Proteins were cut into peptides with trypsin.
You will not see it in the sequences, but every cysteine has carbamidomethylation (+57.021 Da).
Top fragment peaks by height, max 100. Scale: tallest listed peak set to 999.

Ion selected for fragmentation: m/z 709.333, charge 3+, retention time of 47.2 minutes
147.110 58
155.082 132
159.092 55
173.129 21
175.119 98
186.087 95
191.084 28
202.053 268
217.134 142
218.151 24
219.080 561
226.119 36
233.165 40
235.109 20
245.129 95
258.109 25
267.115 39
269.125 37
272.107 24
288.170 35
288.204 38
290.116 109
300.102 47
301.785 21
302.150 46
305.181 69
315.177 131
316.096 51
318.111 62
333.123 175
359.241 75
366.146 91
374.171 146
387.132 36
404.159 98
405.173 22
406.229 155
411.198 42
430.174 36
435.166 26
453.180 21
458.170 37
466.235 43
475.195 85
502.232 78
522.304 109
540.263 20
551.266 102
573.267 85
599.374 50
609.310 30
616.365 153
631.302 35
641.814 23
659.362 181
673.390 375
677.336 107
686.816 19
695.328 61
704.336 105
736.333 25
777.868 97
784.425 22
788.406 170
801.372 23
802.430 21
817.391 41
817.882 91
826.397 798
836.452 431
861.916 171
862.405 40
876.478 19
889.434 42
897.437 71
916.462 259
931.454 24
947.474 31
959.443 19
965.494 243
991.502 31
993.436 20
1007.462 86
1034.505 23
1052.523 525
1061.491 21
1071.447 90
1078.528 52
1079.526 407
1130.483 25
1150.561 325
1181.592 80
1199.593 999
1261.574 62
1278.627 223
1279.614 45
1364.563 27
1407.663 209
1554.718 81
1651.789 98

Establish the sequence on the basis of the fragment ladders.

The precursor m/z of 709.333 at charge 3+ translates to a neutral mass of 2124.977 Da.

y series read C-terminus first; origin at water plus a proton (19.018):
y1 175.119: +156.101 = R
y2 288.204: +113.085 = L/I
y3 359.241: +71.037 = A
y4 522.304: +163.063 = Y
y5 659.362: +137.058 = H
y6 788.406: +129.044 = E
y7 916.462: +128.056 = Q
y8 1079.526: +163.064 = Y
y9 1150.561: +71.035 = A
y10 1278.627: +128.066 = Q
y11 1407.663: +129.036 = E
y12 1554.718: +147.055 = F
y13 1651.789: +97.071 = P
From the final y ion to the whole peptide (MH+): 474.20 = a gap (residues unknown)

Here is the b series, read from the N-terminus and starting from a proton (1.007):
b2 186.087: +185.080 = a gap (could be A + N, or G + Q, in either order)
b3 333.123: +147.036 = M(+15.99)
b4 404.159: +71.036 = A
b5 475.195: +71.036 = A

Sequence with mass gaps: [gap 185.080]M[Oxidation]AAPFEQAYQEHYALR. L is written for L/I.

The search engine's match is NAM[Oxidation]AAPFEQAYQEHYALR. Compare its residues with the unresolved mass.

The gap of 185.080 is NA, calculated 185.080.
Calculated mass 2124.969 Da; observed 2124.977 Da.

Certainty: 0.99
Explained peaks: 175.119 (y_1) | 186.087 (b_2) | 269.125 (b_3-CH4SO) | 288.204 (y_2) | 290.116 (internal-AM[Oxidation]A) | 316.096 (b_3-NH3) | 333.123 (b_3) | 359.241 (y_3) | 374.171 (internal-PFE) | 387.132 (b_4-NH3) | 404.159 (b_4) | 411.198 (b_5-CH4SO) | 430.174 (internal-EHY) | 458.170 (b_5-NH3) | 475.195 (b_5) | 502.232 (internal-PFEQ) | 522.304 (y_4) | 540.263 (y_8^2) | 573.267 (internal-PFEQA) | 631.302 (y_10-NH3^2) | 659.362 (y_5) | 695.328 (y_11-H2O^2) | 704.336 (y_11^2) | 736.333 (internal-PFEQAY) | 777.868 (y_12^2) | 788.406 (y_6) | 817.391 (y_13-H2O^2) | 817.882 (y_13-NH3^2) | 826.397 (y_13^2) | 861.916 (y_14^2) | 897.437 (y_15^2) | 916.462 (y_7) | 1079.526 (y_8) | 1150.561 (y_9) | 1278.627 (y_10) | 1407.663 (y_11) | 1554.718 (y_12) | 1651.789 (y_13)